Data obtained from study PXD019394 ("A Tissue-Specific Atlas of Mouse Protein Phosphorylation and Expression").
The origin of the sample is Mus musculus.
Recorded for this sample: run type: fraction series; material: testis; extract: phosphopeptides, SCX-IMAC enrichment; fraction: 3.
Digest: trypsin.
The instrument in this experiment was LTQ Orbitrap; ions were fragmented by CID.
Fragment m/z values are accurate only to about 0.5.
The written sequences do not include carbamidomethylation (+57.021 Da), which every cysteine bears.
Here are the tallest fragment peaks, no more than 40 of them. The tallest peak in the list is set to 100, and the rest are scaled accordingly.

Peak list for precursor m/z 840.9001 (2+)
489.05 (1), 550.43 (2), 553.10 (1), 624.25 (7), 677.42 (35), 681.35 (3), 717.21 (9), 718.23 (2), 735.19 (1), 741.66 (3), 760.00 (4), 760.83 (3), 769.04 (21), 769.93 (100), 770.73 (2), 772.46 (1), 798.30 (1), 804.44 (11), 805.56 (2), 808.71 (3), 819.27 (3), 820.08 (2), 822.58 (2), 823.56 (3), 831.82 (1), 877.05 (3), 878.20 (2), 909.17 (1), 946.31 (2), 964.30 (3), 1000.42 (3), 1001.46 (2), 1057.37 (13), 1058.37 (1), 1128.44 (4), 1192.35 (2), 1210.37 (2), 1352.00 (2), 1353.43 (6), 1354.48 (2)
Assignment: [+43.0058]-VGQPGAAGPVSPMCPGR 85%; else another sequence or form 15%
PTMs: carbamylation on the N-terminus | Calculated monoisotopic mass: 1679.7872 Da | Precursor mass error: -0.9 ppm | Intensity explained: 75% | Bond coverage: 7 of 16 | From protein: Alpha-2-HS-glycoprotein (Ahsg, P29699) | Measured neutral mass: 1679.786 Da
Peak annotations: {"y6": 717.21, "y7": 804.44, "y9": 1000.42, "y10": 1057.37, "y11": 1128.44, "y14": 1353.43, "y14 2+": 677.42, "y16 2+": 769.93, "b7": 624.25, "b8": 681.35, "b11": 964.30, "b11-H2O": 946.31, "y6 M+1": 718.23, "y7 M+1": 805.56, "y9 M+1": 1001.46, "y10 M+1": 1058.37, "y14 M+1": 1354.48}